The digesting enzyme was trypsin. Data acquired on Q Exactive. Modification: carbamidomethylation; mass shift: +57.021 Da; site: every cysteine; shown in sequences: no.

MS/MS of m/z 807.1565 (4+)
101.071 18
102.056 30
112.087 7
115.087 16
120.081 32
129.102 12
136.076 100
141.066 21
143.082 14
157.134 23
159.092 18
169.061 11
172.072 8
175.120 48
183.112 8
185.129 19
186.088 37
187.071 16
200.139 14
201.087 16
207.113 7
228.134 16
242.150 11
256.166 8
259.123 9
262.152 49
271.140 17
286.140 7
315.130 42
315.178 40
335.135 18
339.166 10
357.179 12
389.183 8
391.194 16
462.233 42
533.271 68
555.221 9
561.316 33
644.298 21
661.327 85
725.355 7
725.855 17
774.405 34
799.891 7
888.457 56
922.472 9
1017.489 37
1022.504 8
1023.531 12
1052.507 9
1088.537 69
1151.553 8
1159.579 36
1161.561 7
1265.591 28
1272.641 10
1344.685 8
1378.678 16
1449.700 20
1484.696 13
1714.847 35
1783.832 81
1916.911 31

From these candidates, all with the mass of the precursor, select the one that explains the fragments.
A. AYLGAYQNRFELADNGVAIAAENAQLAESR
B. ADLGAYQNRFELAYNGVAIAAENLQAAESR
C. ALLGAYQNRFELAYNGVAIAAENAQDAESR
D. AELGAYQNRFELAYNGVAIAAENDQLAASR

B.

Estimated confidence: 99%
Labelled peaks: {"y1": 175.120, "y2": 262.152, "y3": 391.194, "y4": 462.233, "y5": 533.271, "y6": 661.327, "y7": 774.405, "y8": 888.457, "y9": 1017.489, "y10": 1088.537, "y11": 1159.579, "y12": 1272.641, "b2": 187.071, "b4": 357.179, "b11": 1265.591, "b12": 1378.678, "b13": 1449.700, "b13++": 725.355, "b16": 1783.832, "y6-NH3": 644.298, "b2-H2O": 169.061, "b4-H2O": 339.166, "internal AA-CO": 115.087, "internal AA": 143.082, "internal LA-CO": 157.134, "internal NG": 172.072, "internal LA": 185.129, "internal NL-CO": 200.139, "internal AE": 201.087, "internal NL": 228.134, "internal LQ": 242.150, "internal AIA": 256.166, "internal NGV": 271.140, "internal DLG": 286.140, "internal AEN": 315.130, "internal YNG": 335.135, "imm. Q": 101.071, "imm. E": 102.056, "imm. R-NH3": 112.087, "imm. F": 120.081, "imm. Y": 136.076}